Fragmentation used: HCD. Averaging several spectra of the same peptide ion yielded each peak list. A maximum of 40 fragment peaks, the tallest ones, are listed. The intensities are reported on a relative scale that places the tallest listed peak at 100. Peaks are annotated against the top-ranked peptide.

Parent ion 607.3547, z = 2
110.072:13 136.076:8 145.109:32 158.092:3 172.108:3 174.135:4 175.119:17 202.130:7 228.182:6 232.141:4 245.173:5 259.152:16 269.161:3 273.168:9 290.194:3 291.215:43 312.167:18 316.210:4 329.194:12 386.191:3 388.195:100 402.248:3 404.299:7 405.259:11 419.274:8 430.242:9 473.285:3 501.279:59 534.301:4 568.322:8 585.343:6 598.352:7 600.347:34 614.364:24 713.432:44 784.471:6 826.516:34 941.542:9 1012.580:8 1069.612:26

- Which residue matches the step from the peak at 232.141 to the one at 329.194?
  The residue matching the gap of 97.053 is proline (P), residue mass 97.053.

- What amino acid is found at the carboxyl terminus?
  Arginine, i.e. R.

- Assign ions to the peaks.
  175.119 = y1 +R | 232.141 = y2 +G | 329.194 = y3 +P | 430.242 = y4 +T | 600.347 = y6 +VA | 826.516 = y8 +II | 941.542 = y9 +D | 1012.580 = y10 +A | 202.130 = b1 +(itraq4)-G | 273.168 = b2 +A | 388.195 = b3 +D | 501.279 = b4 +I | 614.364 = b5 +I | 713.432 = b6 +V | 784.471 = b7 +A | 158.092 = y1-NH3 | 312.167 = y3-NH3 | 174.135 = a1 | 245.173 = a2 | 473.285 = a4 | 598.352 = precursor-H2O++ | 145.109 = cleaved tag

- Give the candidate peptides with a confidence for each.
  (itraq4)-GADIIVATPGR [almost certain]

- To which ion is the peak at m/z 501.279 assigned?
  Peak m/z 501.279 -> b4: the first 4 residues (GADI), charge 1+.

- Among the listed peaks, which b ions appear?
  b1, b2, b3, b4, b5, b6 and b7.

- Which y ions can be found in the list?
  y1, y2, y3, y4, y6, y8, y9 and y10.